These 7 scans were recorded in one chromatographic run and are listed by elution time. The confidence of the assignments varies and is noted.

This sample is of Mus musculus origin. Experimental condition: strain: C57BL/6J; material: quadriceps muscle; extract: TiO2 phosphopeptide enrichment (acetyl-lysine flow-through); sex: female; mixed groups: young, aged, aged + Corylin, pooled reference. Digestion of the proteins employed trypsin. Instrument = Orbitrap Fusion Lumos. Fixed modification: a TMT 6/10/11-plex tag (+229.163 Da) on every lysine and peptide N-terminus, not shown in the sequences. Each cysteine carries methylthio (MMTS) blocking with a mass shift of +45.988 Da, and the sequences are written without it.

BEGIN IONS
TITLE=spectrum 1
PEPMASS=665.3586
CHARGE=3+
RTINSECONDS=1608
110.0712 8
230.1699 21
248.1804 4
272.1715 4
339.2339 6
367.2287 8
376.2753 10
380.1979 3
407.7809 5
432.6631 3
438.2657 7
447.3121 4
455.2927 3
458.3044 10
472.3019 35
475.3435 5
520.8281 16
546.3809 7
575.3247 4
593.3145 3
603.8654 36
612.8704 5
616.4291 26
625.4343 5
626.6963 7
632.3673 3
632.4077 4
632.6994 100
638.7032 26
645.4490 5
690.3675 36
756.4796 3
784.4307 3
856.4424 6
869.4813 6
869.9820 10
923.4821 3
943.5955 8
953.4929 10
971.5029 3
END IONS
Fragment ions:
272.1715  y2
593.3145  y5
690.3675  y6
407.7809  b3 2+
943.5955  b4
472.3019  b4 2+
520.8281  b5 2+
380.1979  y7-H3PO4 2+
856.4424  y8-H3PO4
953.4929  y9-H3PO4
784.4307  y12-H3PO4 2+
603.8654  b7-H3PO4 2+
632.6994  precursor-H3PO4 3+
110.0712  imm(H)
230.1699  whole tag
Plausible peptides:
* VKQEPPS[+79.9663]PPHSPR | firm, 99%
Formula: C80[13C]8H143N22[15N]2O26P
Precursor neutral mass: 1993.054 Da

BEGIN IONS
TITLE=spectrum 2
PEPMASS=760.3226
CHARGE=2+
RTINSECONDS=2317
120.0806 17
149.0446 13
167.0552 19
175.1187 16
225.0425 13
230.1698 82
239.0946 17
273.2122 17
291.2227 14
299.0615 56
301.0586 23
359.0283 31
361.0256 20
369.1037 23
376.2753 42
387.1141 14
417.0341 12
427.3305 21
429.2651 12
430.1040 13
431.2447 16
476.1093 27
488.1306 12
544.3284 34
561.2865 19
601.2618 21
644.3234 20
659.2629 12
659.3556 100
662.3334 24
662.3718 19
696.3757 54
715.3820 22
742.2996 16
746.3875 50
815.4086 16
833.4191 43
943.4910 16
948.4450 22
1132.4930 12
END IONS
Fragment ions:
431.2447  b2
544.3284  b3
659.3556  b4
746.3875  b5
833.4191  b6
948.4450  b7
815.4086  b6-H2O
1132.4930  b9-H3PO4
230.1698  whole tag
Plausible peptides:
* NSLDSSDS[+79.9663]DSAL | tentative, 60%
* NSLDSSDSDS[+79.9663]AL | speculative, 35%
Too few site-determining ions to place the modification firmly.
Precursor neutral mass: 1518.631 Da

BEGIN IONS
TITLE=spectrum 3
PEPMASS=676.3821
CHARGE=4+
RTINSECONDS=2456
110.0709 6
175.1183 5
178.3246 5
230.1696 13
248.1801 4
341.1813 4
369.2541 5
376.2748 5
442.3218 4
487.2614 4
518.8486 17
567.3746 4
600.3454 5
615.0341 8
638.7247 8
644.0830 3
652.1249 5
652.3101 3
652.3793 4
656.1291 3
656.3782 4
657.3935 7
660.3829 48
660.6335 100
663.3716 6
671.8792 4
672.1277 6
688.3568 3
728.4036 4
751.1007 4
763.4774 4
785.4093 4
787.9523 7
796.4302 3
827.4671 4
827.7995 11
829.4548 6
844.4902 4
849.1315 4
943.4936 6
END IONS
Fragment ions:
175.1183  y1
657.3935  b8 2+
615.0341  b11 3+
796.4302  y7-CH4SO
660.3829  precursor-CH4SO 4+
671.8792  precursor-H2O 4+
672.1277  precursor-NH3 4+
230.1696  whole tag
660.6335  precursor-CH4SO 4+ isotope
Plausible peptides:
* SNTPIKVDGKDVM[+15.9949]PEVNR | tentative, 60%
Precursor neutral mass: 2701.499 Da

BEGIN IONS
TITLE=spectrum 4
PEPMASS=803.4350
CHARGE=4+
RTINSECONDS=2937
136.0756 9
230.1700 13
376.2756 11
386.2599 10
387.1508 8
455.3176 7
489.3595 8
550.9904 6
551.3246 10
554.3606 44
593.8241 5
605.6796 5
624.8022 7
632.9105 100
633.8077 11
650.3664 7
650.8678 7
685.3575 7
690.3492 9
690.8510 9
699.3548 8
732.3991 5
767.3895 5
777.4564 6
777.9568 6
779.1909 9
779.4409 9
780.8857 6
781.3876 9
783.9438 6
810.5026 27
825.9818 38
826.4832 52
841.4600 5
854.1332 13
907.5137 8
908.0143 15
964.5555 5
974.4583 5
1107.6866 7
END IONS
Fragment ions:
376.2756  y1
489.3595  y2
810.5026  y5
632.9105  y7 2+
777.4564  y10 2+
825.9818  y11 2+
550.9904  y11 3+
907.5137  y12 2+
699.3548  b10 2+
780.8857  b11 2+
554.3606  b3-H3PO4
593.8241  b9-H3PO4 2+
633.8077  b9-H2O 2+
650.3664  b10-H3PO4 2+
690.3492  b10-H2O 2+
387.1508  int. PSSD
455.3176  int. PK
841.4600  int. PSSDPK
136.0756  imm(Y)
230.1700  whole tag
551.3246  y11 3+ isotope
650.8678  b10-H3PO4 2+ isotope
690.8510  b10-H2O 2+ isotope
777.9568  y10 2+ isotope
781.3876  b11 2+ isotope
826.4832  y11 2+ isotope
908.0143  y12 2+ isotope
Plausible peptides:
* VRS[+79.9663]PPSYSTLYPSSDPKPSHLK | fair, 70%
* VRSPPSYS[+79.9663]TLYPSSDPKPSHLK | speculative, 10%
* VRSPPS[+79.9663]YSTLYPSSDPKPSHLK | speculative, 10%
Too few site-determining ions to place the modification firmly.
Precursor neutral mass: 3209.711 Da

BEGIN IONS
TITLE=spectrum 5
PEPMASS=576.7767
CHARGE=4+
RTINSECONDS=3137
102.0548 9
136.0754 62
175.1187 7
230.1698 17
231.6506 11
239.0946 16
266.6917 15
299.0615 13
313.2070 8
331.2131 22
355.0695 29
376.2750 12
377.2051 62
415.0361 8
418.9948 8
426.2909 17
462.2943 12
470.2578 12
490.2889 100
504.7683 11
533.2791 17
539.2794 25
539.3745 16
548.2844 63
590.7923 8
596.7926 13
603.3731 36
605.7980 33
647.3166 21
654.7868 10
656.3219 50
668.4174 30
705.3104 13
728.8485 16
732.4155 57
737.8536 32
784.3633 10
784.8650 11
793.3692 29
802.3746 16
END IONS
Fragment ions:
175.1187  y1
266.6917  y2 2+
331.2131  y3 2+
470.2578  y5 2+
654.7868  y8 2+
705.3104  y9 2+
377.2051  b1
490.2889  b2
603.3731  b3
732.4155  b4
504.7683  y6-H3PO4 2+
548.2844  y7-H3PO4 2+
605.7980  y8-H3PO4 2+
656.3219  y9-H3PO4 2+
737.8536  y10-H3PO4 2+
802.3746  y11-H3PO4 2+
426.2909  b2-CH4SO
539.3745  b3-CH4SO
668.4174  b4-CH4SO
462.2943  a2
102.0548  imm(E)
136.0754  imm(Y)
230.1698  whole tag
Plausible peptides:
* M[+15.9949]LLEYTDSS[+79.9663]YDEKR | fair, 80%
* M[+15.9949]LLEYTDS[+79.9663]SYDEKR | speculative, 20%
Too few site-determining ions to place the modification firmly.
Precursor neutral mass: 2303.078 Da

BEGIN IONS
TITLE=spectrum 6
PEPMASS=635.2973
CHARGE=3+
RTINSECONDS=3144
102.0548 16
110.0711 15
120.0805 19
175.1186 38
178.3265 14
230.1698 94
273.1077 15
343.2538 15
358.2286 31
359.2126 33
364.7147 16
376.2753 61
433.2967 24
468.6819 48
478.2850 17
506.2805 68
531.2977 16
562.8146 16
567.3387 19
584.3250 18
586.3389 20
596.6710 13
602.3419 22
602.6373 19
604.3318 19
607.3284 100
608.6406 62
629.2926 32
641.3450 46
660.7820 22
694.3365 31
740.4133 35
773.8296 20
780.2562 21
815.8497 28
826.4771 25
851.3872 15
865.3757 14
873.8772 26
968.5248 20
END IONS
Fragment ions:
175.1186  y1
780.2562  y5
468.6819  y6 2+
660.7820  y10 2+
773.8296  y12 2+
358.2286  b2
584.3250  b4
641.3450  b5
740.4133  b6
968.5248  b8
562.8146  b9 2+
694.3365  b11 2+
815.8497  b12 2+
602.6373  precursor-H3PO4 3+
629.2926  precursor-H2O 3+
102.0548  imm(E)
230.1698  whole tag
Plausible peptides:
* GAPEGVIDRCNY[+79.9663]VR | firm, 99%
Formula: C74[13C]4H128N22[15N]O26PS2
Precursor neutral mass: 1902.870 Da

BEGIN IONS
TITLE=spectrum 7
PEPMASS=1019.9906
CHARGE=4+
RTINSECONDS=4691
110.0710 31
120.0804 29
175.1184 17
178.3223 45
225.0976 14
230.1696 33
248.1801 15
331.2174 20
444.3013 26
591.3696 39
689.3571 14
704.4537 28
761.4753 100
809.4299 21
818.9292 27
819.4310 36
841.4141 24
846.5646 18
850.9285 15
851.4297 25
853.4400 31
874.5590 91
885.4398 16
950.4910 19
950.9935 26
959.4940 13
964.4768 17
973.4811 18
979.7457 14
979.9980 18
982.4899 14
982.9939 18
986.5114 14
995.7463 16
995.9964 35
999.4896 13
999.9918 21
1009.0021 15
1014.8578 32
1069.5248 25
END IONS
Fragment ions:
175.1184  y1
850.9285  y12 2+
331.2174  b1
444.3013  b2
591.3696  b3
704.4537  b4
761.4753  b5
874.5590  b6
809.4299  y7-CH4SO
818.9292  y12-CH4SO 2+
885.4398  y13-H3PO4 2+
982.4899  y15-H3PO4 2+
999.4896  b16-H2O 2+
999.9918  b16-NH3 2+
846.5646  a6
225.0976  int. HS
110.0710  imm(H)
120.0804  imm(F)
230.1696  whole tag
819.4310  y12-CH4SO 2+ isotope
851.4297  y12 2+ isotope
982.9939  y15-H3PO4 2+ isotope
Plausible peptides:
* TLFLGIPDENFEDHSAPPS[+79.9663]PEEKDSGFFM[+15.9949]LR | good, 85%
Formula: C175[13C]8H273N40[15N]2O59PS
Precursor neutral mass: 4075.933 Da